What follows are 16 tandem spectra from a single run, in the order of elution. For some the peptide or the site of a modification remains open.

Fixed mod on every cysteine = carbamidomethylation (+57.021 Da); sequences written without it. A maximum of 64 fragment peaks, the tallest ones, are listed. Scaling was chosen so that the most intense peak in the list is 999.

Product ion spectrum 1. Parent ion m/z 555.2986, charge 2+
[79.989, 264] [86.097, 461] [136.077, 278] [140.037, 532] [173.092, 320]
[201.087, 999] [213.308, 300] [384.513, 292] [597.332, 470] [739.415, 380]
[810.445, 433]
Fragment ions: 173.092: a2+, 201.087: b2+, 597.332: y5+, 739.415: y7+, 810.445: y8+
Putative peptide: AEVAAAPEPVR (0.90)
Chemical formula: C48H80N14O16
Theoretical neutral mass: 1108.5877 Da
Cleavages seen: 4 of 10
Precursor neutral mass: 1108.583 Da

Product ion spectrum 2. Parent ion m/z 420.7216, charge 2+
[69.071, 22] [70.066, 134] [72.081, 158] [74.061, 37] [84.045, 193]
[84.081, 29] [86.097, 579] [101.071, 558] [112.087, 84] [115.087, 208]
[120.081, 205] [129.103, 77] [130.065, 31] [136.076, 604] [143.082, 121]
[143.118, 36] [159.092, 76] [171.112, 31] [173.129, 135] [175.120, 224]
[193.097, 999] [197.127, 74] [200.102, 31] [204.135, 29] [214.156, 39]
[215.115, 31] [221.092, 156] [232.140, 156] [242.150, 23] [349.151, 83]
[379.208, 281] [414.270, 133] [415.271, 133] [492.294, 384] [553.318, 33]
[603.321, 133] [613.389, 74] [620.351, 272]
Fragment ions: 84.045: Imm-Q-NH3, 86.097: Imm-L/I, 101.071: Imm-Q, 112.087: Imm-R-NH3, 120.081: Imm-F, 136.076: Imm-Y, 175.120: y1+, 193.097: a2+, 214.156: internal QL-CO, 215.115: y2-NH3+, 221.092: b2+, 232.140: y2+, 242.150: internal QL, 349.151: b3+, 379.208: y3+, 492.294: y4+, 603.321: y5-NH3+, 620.351: y5+
Putative peptide: GYQLFGR (0.99)
Chemical formula: C39H57N11O10
Theoretical neutral mass: 839.4290 Da
Cleavages seen: 5 of 6
Precursor neutral mass: 839.429 Da

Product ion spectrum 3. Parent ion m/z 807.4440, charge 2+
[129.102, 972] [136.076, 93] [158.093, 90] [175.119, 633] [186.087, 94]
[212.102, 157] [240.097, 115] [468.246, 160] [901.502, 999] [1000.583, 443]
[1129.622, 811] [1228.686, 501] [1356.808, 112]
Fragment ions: 158.093: y1-NH3+, 175.119: y1+, 240.097: b2-H2O+, 468.246: b4-NH3+, 901.502: y8+, 1000.583: y9+, 1129.622: y10+, 1228.686: y11+, 1356.808: y12+
Putative peptide: QEKVEVGTIVQLDR (0.90)
Chemical formula: C69H120N20O24
Theoretical neutral mass: 1612.8784 Da
Cleavages seen: 6 of 13
Protein match: 50S ribosomal protein L21 (rplU, A0ACD4BAA8)
Precursor neutral mass: 1612.873 Da

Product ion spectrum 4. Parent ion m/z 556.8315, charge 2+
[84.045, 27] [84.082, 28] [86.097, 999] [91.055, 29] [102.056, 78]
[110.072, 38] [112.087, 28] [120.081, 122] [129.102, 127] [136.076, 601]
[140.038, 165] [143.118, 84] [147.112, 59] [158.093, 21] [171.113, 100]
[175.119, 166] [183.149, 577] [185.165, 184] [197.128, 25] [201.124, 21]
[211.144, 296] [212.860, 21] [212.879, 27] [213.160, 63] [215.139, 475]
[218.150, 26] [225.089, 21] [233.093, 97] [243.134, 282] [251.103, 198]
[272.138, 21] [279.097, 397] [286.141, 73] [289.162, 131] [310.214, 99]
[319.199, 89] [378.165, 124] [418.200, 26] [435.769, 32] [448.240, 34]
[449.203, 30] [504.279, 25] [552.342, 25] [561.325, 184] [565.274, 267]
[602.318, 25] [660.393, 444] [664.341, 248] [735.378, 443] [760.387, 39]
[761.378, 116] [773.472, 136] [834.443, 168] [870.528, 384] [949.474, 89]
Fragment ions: 84.045: Imm-E-H2O, 84.082: Imm-K-NH3, 86.097: Imm-L/I, 102.056: Imm-E, 129.102: y1-H2O+, 147.112: y1+, 201.124: y2-NH3+, 215.139: a2+, 218.150: y2+, 243.134: b2+, 310.214: internal PIV, 319.199: y3+, 435.769: y8++, 448.240: y4+, 552.342: b5+, 561.325: y5+, 660.393: y6+, 773.472: y7+, 870.528: y8+
Putative peptide: IEPIVLETAK (0.99)
Chemical formula: C51H89N11O16
Theoretical neutral mass: 1111.6489 Da
Cleavages seen: 8 of 9
Precursor neutral mass: 1111.648 Da
Probably co-isolated: YDVAVFENR [z=2] - 175.119: y1+, 279.097: b2+, 289.162: y2+, 378.165: b3+, 449.203: b4+, 565.274: y4+, 664.341: y5+, 735.378: y6+, 834.443: y7+, 949.474: y8+

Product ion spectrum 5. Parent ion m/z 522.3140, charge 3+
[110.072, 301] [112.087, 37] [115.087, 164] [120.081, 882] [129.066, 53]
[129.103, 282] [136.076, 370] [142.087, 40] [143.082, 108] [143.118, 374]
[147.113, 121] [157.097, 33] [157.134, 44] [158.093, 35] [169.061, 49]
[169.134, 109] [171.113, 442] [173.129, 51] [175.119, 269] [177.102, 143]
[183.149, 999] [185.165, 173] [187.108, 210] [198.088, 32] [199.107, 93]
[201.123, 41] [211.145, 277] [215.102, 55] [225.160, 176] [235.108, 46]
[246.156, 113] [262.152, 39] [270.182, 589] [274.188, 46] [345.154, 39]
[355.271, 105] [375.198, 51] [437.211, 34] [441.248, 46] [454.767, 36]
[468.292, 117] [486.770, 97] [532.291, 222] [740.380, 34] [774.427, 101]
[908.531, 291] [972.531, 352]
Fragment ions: 112.087: Imm-R-NH3, 143.118: a2+, 158.093: y1-NH3+, 171.113: b2+, 175.119: y1+, 270.182: b3+, 441.248: internal PTNK, 454.767: y8-CH4SO++, 468.292: y4-CH4SO+, 486.770: y8++, 532.291: y4+, 774.427: y6+, 908.531: y8-CH4SO+, 972.531: y8+
Putative peptide: LGVIPIPTNKPM[+15.9949]IR (0.90)
Chemical formula: C71H125N19O18S
Theoretical neutral mass: 1563.9171 Da
Cleavages seen: 6 of 13
Precursor neutral mass: 1563.920 Da

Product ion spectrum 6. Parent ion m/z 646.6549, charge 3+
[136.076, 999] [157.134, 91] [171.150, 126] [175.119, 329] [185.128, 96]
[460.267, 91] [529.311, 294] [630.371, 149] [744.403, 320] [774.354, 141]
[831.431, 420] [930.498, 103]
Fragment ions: 136.076: Imm-Y, 175.119: y1+, 529.311: y5+, 744.403: y8+, 774.354: b8+, 831.431: y9+, 930.498: y10+
Putative peptide: EAM[+15.9949]GGNVVYAVSGSAPLGSR (0.90)
Chemical formula: C81H132N24O29S
Theoretical neutral mass: 1936.9313 Da
Cleavages seen: 6 of 19
Precursor neutral mass: 1936.943 Da

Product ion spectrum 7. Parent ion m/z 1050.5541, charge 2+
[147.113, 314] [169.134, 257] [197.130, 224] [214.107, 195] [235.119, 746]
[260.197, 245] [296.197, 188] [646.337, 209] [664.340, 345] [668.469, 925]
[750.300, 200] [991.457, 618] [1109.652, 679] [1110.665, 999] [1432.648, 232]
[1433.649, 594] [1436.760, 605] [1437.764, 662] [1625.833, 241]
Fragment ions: 147.113: y1+, 169.134: internal PV-CO, 197.130: internal PV, 235.119: internal PH, 260.197: y2+, 296.197: internal PVV, 646.337: b7-H2O+, 664.340: b7+, 668.469: y6+, 991.457: b10+, 1109.652: y11+, 1432.648: b15+, 1436.760: y14+, 1437.764: y14+ iso1
Putative peptide: GLAPHSTPDDPTAGDPVVLLK (0.90)
Chemical formula: C93H150N24O31
Theoretical neutral mass: 2099.0899 Da
Cleavages seen: 5 of 20
Precursor neutral mass: 2099.094 Da

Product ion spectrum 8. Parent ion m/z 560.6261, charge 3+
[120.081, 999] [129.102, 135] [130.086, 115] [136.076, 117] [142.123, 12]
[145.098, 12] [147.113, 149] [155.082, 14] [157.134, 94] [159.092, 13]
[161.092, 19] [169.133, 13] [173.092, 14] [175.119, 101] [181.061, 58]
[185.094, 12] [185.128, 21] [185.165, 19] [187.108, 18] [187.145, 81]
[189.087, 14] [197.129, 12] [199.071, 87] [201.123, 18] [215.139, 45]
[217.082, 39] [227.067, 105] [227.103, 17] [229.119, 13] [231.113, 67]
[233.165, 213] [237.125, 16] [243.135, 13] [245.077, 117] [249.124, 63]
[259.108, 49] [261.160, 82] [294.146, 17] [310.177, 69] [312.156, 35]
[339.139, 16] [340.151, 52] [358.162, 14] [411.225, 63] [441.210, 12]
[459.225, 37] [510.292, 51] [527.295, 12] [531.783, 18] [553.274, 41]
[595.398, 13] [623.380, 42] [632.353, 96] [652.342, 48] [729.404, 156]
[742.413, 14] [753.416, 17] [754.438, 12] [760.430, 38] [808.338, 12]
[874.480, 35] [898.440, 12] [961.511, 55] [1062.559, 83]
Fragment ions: 120.081: Imm-F, 129.102: y1-H2O+, 130.086: y1-NH3+, 136.076: Imm-Y, 147.113: y1+, 161.092: internal TS-CO, 187.145: internal LT-CO, 189.087: internal TS, 197.129: internal LT-H2O, 201.123: internal VT, 215.139: internal LT, 217.082: a2+, 227.067: b2-H2O+, 229.119: internal DL, 233.165: internal LF-CO, 245.077: b2+, 261.160: internal LF, 310.177: y2+, 339.139: internal SNH, 340.151: b3-H2O+, 358.162: b3+, 411.225: y3+, 510.292: y4+, 531.783: y9++, 623.380: y5+, 760.430: y6+, 874.480: y7+, 961.511: y8+, 1062.559: y9+
Putative peptide: EDLFLTSNHLVTYK (0.99)
Chemical formula: C77H118N18O24
Theoretical neutral mass: 1678.8566 Da
Cleavages seen: 11 of 13
Precursor neutral mass: 1678.856 Da

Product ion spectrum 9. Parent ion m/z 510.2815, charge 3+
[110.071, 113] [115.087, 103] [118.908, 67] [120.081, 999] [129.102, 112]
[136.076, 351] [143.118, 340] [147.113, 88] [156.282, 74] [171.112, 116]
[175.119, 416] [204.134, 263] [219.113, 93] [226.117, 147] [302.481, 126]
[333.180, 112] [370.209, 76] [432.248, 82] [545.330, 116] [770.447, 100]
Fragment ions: 120.081: Imm-F, 129.102: y1-H2O+, 143.118: a2+, 147.113: y1+, 171.112: b2+, 204.134: y2+, 219.113: internal AF, 226.117: internal PQ, 333.180: y3+, 370.209: internal GIQA, 432.248: y4+, 545.330: y5+, 770.447: y7+
Putative peptide: LGIQAFEPQLVEGK (0.90)
Chemical formula: C70H113N17O21
Theoretical neutral mass: 1527.8297 Da
Cleavages seen: 7 of 13
Precursor neutral mass: 1527.823 Da

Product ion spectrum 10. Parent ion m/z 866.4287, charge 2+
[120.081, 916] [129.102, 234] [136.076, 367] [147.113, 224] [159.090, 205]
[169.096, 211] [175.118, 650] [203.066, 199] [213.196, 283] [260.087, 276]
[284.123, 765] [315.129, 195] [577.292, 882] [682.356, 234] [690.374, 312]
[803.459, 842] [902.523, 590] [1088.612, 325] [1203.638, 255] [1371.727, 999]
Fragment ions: 129.102: y1-H2O+, 147.113: y1+, 159.090: Imm-W, 169.096: internal PA, 203.066: b2+, 260.087: b3+, 284.123: internal PAD, 577.292: y6+, 682.356: internal PADWVL, 690.374: y7+, 803.459: y8+, 902.523: y9+, 1088.612: y10+, 1203.638: y11+, 1371.727: y13+
Putative peptide: SDGTPADWVLITGTNGK (0.99)
Chemical formula: C75H118N20O27
Theoretical neutral mass: 1730.8475 Da
Cleavages seen: 10 of 16
Precursor neutral mass: 1730.843 Da

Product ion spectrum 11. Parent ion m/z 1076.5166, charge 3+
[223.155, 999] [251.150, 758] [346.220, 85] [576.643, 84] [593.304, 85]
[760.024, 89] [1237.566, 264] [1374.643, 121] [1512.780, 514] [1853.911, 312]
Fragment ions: 223.155: a2+, 251.150: b2+, 346.220: b3-H2O+, 593.304: b5+, 1237.566: b10+, 1374.643: b11+, 1512.780: y13+, 1853.911: y16+
Putative peptide: HIINDQGSWWHPEDPSEEAIVELLQER (0.60)
Precursor neutral mass: 3226.528 Da

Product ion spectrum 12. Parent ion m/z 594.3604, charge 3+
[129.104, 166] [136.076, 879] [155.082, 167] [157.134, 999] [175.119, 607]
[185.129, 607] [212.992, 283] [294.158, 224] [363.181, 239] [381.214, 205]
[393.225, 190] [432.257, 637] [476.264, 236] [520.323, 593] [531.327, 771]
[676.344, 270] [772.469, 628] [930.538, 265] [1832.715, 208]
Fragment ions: 157.134: a2+, 175.119: y1+, 185.129: b2+, 432.257: y4+, 531.327: y5+, 772.469: y8+, 930.538: y10+
Putative peptide: AIALNLGVVSAGALVSGLR (0.90)
Chemical formula: C79H141N23O23
Theoretical neutral mass: 1780.0571 Da
Cleavages seen: 6 of 18
Precursor neutral mass: 1780.059 Da

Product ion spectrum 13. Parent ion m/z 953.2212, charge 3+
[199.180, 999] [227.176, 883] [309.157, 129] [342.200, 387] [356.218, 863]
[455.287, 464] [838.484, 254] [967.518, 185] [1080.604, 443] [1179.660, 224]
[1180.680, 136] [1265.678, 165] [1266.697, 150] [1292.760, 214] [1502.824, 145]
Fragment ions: 199.180: a2+, 227.176: b2+, 342.200: internal LEV, 356.218: b3+, 455.287: b4+, 838.484: y7+, 967.518: y8+, 1080.604: y9+, 1292.760: y11+
Putative peptide: LLEVLNGLVDKGNTVIVIEHNLDVIK (0.90)
Chemical formula: C129H221N33O39
Theoretical neutral mass: 2856.6324 Da
Cleavages seen: 7 of 25
Precursor neutral mass: 2856.642 Da

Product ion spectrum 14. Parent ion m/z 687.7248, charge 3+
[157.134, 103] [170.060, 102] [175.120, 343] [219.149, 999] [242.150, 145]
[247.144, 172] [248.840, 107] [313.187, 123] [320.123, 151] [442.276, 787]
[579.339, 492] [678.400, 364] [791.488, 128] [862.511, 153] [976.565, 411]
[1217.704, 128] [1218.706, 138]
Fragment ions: 175.120: y1+, 219.149: a2+, 242.150: internal QL, 247.144: b2+, 313.187: internal LAQ, 320.123: internal FGD, 442.276: y4+, 579.339: y5+, 678.400: y6+, 791.488: y7+, 862.511: y8+, 976.565: y9+, 1217.704: y11+, 1218.706: y11+ iso1
Putative peptide: VFGDAGLLAQLNAIVHPAVR (0.90)
Chemical formula: C94H153N27O25
Theoretical neutral mass: 2060.1531 Da
Cleavages seen: 9 of 19
Precursor neutral mass: 2060.153 Da

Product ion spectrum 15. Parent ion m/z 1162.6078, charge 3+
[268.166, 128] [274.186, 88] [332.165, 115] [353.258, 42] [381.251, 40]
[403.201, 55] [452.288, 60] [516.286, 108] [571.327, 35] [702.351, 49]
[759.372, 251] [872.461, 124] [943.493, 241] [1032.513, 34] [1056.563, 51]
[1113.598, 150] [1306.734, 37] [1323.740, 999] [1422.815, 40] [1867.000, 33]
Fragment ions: 268.166: internal PLG, 274.186: y2+, 332.165: b3+, 381.251: internal PLGL, 403.201: b4+, 452.288: internal PLGLA, 516.286: b5+, 702.351: y6+, 759.372: y7+, 872.461: y8+, 943.493: y9+, 1032.513: b11+, 1056.563: y10+, 1113.598: y11+, 1323.740: y13+, 1422.815: y14+
Putative peptide: TMVALGTDSGVATTALLTDMNVPLGLAIGNANEVR (0.90)
Chemical formula: C148H253N41O51S2
Theoretical neutral mass: 3484.7906 Da
Cleavages seen: 13 of 34
Precursor neutral mass: 3484.802 Da

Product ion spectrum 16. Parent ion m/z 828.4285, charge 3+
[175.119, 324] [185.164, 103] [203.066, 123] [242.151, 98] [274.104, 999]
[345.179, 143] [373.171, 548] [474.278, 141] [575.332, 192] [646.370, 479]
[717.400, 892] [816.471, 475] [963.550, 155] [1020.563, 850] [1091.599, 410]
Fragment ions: 175.119: y1+, 203.066: b2+, 242.151: internal LAG, 274.104: b3+, 345.179: a4+, 373.171: b4+, 474.278: y3+, 575.332: y4+, 646.370: y5+, 717.400: y6+, 816.471: y7+, 963.550: y8+, 1020.563: y9+, 1091.599: y10+
Putative peptide: SDAVIGYGGGSVTDLAGFVAATWLR (0.90)
Chemical formula: C112H171N29O35
Theoretical neutral mass: 2482.2492 Da
Cleavages seen: 12 of 24
Protein match: 3-dehydroquinate synthase (aroB, A0AAJ5VEB3)
Precursor neutral mass: 2482.264 Da

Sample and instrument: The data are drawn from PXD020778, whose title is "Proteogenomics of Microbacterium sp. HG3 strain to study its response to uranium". The sample comes from Microbacterium sp. Recorded for this sample: strain: HG3. Protease: trypsin. The mass spectrometer used for acquisition was Q Exactive HF.